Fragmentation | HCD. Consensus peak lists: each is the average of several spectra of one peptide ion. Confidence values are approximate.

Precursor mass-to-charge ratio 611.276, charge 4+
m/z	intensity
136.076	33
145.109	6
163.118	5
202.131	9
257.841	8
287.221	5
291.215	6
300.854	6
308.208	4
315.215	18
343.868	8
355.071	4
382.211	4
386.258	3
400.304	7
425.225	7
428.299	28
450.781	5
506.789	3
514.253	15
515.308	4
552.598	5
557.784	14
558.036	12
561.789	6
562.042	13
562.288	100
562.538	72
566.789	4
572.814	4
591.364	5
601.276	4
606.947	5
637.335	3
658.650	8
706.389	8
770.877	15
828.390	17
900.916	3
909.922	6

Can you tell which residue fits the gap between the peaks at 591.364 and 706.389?
The gap amounts to 115.025; the matching residue is aspartate (D) at residue mass 115.027.

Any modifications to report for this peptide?
Yes (an iTRAQ 4-plex tag on the N-terminus, phosphorylation on S6, phosphorylation on S7 and an iTRAQ 4-plex tag on K17).

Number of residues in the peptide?
The peptide has 17 residues.

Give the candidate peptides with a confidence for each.
- [iTRAQ4plex]-GLLYDS[Phospho]S[Phospho]EEDEERPARK[iTRAQ4plex] (prob. 99%)

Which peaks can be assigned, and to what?
y(1) at 291.215 | y(4)++ at 308.208 | y(5)++ at 386.258 | y(5)+++ at 257.841 | y(6)++ at 450.781 | y(6)+++ at 300.854 | y(7)+++ at 343.868 | y(8)++ at 572.814 | y(8)+++ at 382.211 | y(9)++ at 637.335 | y(9)+++ at 425.225 | b(1) at 202.131 | b(2) at 315.215 | b(3) at 428.299 | b(4) at 591.364 | b(5) at 706.389 | y(7)-NH3++ at 506.789 | a(2) at 287.221 | a(3) at 400.304 | imm Y at 136.076 | whole tag at 145.109

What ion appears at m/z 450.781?
The ion at m/z 450.781 is y(6)++, corresponding to the last 6 residues (ERPARK), charge 2+.

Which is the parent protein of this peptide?
DNA replication licensing factor MCM2 (Mcm2, P97310), residues 134 to 150.

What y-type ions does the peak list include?
y1, y4, y5, y6, y7, y8 and y9.